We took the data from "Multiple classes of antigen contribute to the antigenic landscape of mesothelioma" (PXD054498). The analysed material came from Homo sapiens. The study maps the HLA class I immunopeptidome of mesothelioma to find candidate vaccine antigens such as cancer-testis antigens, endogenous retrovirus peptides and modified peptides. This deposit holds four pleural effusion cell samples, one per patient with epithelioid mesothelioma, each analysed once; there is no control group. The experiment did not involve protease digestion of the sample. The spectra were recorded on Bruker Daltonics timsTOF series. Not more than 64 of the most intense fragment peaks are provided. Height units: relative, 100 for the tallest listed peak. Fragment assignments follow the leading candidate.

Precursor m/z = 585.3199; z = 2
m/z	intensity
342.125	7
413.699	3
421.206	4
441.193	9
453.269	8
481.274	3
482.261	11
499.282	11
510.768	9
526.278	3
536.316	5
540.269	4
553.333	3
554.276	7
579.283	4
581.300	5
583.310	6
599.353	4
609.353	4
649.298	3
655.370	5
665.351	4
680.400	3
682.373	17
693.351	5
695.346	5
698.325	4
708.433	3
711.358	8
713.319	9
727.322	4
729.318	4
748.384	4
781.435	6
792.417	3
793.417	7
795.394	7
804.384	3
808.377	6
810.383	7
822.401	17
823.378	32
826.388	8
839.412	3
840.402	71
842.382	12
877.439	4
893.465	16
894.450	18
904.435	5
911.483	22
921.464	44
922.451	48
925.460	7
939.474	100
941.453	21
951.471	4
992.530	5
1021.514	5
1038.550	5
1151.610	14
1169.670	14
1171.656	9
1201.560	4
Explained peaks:
b4 499.282
b6 711.358
b7 840.402
b8 939.474
b9 1038.550
b4-H2O 481.274
b4-NH3 482.261
b6-H2O 693.351
b7-H2O 822.401
b7-NH3 823.378
b8-H2O 921.464
b8-NH3 922.451
b9-NH3 1021.514
b9-H2O^2 510.768
a8 911.483
internal-PDE 342.125
internal-PDEV 441.193
internal-PDEVV 540.269
Top candidate: QEKLPDEVVL 99%
PTMs: none | Chemical formula: C52H88N12O18 | Monoisotopic mass: 1168.6340 Da | Intensity explained: 57% | Bonds covered: 5 of 9 | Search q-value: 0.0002 | Protein match: F-box only protein 11 (FBXO11, Q86XK2) | Residues: 156-165 | Organism: Homo sapiens | Measured neutral mass: 1168.625 Da